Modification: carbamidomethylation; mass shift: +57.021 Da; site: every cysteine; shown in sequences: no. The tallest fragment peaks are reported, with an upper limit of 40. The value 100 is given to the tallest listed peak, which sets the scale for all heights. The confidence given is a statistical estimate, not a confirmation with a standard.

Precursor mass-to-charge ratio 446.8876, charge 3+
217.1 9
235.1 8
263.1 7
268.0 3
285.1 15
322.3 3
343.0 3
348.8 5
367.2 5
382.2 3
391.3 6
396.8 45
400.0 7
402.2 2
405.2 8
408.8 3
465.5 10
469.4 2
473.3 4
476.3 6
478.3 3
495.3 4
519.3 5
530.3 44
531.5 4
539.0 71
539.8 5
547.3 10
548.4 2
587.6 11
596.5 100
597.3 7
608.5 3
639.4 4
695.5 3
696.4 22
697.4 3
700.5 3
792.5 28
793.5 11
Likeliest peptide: FDFHPSIQGYK
Conf.: 0.99
Molecular formula: C64H87N15O17; Precursor mass error: +0.4 ppm; Share of listed intensity explained: 64%; Backbone bonds with an ion: 8 of 10; Protein match: Surface lipoprotein (p65, Q5ZZN0); Residues: 321-331; Protein's organism: Mesomycoplasma hyopneumoniae; Observed mass: 1337.641 Da; Cleavage: one end was not made by the enzyme
Fragment ions: 367.2 y(3)+ | 495.3 y(4)+ | 608.5 y(5)+ | 695.5 y(6)+ | 792.5 y(7)+ | 396.8 y(7)++ | 465.5 y(8)++ | 539.0 y(9)++ | 596.5 y(10)++ | 263.1 b(2)+ | 547.3 b(4)+ | 235.1 a(2)+ | 382.2 a(3)+ | 587.6 y(10)-H2O++ or b(10)-H2O++ | 548.4 b(4)+ M+1 | 793.5 y(7)+ M+1

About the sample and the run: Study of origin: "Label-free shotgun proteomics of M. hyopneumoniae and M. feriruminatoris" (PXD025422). Species listed for the study: Mesomycoplasma hyopneumoniae 232 and Mycoplasma feriruminatoris. The sample: strain: 232; material: cells; medium: Hayflick medium without glucose with 0.5% sodium pyruvate; time: 48 h growth. Digestion of the proteins employed trypsin. Instrument used: LTQ Orbitrap Velos. Fragmentation used: CID. Fragment masses are of low resolution, good to about 0.5 m/z.